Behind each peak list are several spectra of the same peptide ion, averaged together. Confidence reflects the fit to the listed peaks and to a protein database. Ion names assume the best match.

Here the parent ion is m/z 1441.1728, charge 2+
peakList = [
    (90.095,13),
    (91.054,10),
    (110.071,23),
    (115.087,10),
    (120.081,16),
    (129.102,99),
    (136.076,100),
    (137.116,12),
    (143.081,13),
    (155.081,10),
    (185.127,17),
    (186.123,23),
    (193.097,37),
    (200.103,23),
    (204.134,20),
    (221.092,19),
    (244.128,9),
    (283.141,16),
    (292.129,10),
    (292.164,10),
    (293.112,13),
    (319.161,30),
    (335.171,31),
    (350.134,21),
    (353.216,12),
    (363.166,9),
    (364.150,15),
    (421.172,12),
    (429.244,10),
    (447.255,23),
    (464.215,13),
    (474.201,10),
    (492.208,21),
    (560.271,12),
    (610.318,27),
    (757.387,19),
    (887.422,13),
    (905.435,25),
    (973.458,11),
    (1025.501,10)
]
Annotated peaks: 115.087 a(2); 120.081 Imm-F; 129.102 y(1)-H2O; 136.076 Imm-Y; 143.081 b(2); 185.127 internal LA; 186.123 y(2)-H2O; 193.097 internal GY-CO; 200.103 b(3); 204.134 y(2); 221.092 internal GY; 244.128 internal KD; 292.129 internal AGY; 292.164 internal YK; 293.112 internal YE; 319.161 y(3); 335.171 a(4); 350.134 internal GYE; 363.166 b(4); 364.150 internal SEF; 421.172 internal AGYE; 429.244 y(4)-H2O; 447.255 y(4); 464.215 a(5); 474.201 b(5)-H2O; 492.208 b(5); 610.318 y(5); 757.387 y(6); 887.422 b(9)-H2O; 905.435 b(9); 973.458 y(8)
Rank 1: AAGYELGKDITLAM[Carbamidomethyl]DC[Carbamidomethyl]AASEFYKDGK [80%]; or AAGYELGKDITLAMD[Carbamidomethyl]C[Carbamidomethyl]AASEFYKDGK [10%]
The site of the modification is ambiguous.
Organism: Escherichia coli

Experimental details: Organism of origin: Escherichia coli. The method of fragmentation was HCD.